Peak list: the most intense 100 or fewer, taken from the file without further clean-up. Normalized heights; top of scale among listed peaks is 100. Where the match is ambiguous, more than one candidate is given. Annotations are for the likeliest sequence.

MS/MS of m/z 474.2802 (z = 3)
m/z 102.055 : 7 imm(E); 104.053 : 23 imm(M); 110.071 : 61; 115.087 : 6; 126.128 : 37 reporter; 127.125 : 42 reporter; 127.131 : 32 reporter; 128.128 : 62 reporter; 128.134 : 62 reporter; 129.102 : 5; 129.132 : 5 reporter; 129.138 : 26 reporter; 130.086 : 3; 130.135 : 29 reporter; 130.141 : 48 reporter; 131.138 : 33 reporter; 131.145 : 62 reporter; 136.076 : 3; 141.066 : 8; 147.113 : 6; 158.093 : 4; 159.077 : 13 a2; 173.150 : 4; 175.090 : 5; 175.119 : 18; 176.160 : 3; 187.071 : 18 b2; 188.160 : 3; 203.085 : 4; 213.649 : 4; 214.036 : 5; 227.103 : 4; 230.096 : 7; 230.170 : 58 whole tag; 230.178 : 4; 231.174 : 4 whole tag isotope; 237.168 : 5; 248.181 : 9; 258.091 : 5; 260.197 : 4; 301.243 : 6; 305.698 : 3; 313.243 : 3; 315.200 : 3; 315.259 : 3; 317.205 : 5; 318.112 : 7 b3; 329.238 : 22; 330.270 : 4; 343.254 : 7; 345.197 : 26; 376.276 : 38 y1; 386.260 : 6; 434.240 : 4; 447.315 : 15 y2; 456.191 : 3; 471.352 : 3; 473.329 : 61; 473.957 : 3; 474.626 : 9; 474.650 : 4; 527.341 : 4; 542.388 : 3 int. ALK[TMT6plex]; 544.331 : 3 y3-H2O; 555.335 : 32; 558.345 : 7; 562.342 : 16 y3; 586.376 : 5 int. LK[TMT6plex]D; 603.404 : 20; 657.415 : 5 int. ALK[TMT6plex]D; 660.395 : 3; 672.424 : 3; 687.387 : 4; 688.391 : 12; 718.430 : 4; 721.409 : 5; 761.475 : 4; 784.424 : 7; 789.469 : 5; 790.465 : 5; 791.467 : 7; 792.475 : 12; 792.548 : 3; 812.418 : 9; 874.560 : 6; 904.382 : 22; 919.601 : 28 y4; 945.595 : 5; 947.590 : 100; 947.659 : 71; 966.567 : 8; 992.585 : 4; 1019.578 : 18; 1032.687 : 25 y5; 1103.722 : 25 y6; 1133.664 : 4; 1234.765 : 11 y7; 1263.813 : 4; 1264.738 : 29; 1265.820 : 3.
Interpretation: GEMALK[TMT6plex]DAK[TMT6plex] [99%]
Modified residues: a TMT 6/10/11-plex tag on K6 and a TMT 6/10/11-plex tag on K9
Formula: C56[13C]8H111N13[15N]2O18S
Theoretical neutral mass: 1419.8161 Da
Matched intensity: 49%
Cleavages seen: 7 of 8
Neutral mass: 1419.819 Da
Residues whose order the peaks leave open: G1-E2

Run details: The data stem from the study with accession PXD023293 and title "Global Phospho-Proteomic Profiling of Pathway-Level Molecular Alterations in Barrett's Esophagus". The analysed material came from Homo sapiens. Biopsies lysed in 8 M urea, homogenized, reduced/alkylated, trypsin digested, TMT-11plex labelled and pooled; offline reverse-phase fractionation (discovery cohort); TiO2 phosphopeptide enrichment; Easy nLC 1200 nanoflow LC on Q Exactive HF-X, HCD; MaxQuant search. Experimental condition: material: esophageal biopsy; multiplexed: Barrett's esophagus, paired adjacent normal and non-Barrett's control biopsies. Peptides were produced with trypsin as the protease. The experiment used Q Exactive HF-X as its mass spectrometer. Note that fragments of known charge are reported as if singly charged.